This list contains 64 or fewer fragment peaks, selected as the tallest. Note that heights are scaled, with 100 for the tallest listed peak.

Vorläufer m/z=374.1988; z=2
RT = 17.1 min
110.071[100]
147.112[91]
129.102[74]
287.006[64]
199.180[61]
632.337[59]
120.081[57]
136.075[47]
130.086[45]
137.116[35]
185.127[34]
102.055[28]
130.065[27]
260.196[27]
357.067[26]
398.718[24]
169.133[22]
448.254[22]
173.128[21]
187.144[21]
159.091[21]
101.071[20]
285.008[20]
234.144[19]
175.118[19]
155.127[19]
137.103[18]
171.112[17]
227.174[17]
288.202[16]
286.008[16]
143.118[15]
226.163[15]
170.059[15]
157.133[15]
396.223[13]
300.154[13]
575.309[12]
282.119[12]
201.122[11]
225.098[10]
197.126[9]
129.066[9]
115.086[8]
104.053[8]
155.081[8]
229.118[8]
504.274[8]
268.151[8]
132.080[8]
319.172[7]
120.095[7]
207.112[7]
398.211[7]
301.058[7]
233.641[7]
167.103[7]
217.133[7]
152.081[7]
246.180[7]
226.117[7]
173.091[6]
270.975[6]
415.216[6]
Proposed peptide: TADAEIK
Conf.: 0.30
Observed mass: 746.383 Da
Assignments:
110.071[100] none
147.112[91] y1
129.102[74] y1-H2O
287.006[64] none
199.180[61] none
632.337[59] none
120.081[57] none
136.075[47] none
130.086[45] y1-NH3
137.116[35] none
185.127[34] none
102.055[28] imm(E)
130.065[27] none
260.196[27] y2
357.067[26] none
398.718[24] none
169.133[22] none
448.254[22] none
173.128[21] none
187.144[21] none
159.091[21] none
101.071[20] none
285.008[20] none
234.144[19] none
175.118[19] none
155.127[19] none
137.103[18] none
171.112[17] none
227.174[17] none
288.202[16] none
286.008[16] none
143.118[15] none
226.163[15] none
170.059[15] none
157.133[15] none
396.223[13] none
300.154[13] none
575.309[12] y5
282.119[12] none
201.122[11] none
225.098[10] none
197.126[9] none
129.066[9] none
115.086[8] none
104.053[8] none
155.081[8] b2-H2O
229.118[8] none
504.274[8] none
268.151[8] none
132.080[8] none
319.172[7] none
120.095[7] none
207.112[7] none
398.211[7] none
301.058[7] none
233.641[7] none
167.103[7] none
217.133[7] none
152.081[7] none
246.180[7] none
226.117[7] none
173.091[6] b2
270.975[6] none
415.216[6] none

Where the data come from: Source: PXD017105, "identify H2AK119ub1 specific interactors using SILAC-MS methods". The analysed material came from Homo sapiens. Recorded for this sample: strain: HEK293T; material: nuclear extract pull-down; extract: mononucleosome pull-down, in-gel digest; bait: H2AK119ub1 mononucleosome and unmodified H2A mononucleosome mixed. Enzyme: trypsin. Acquisition: HCD on Q Exactive.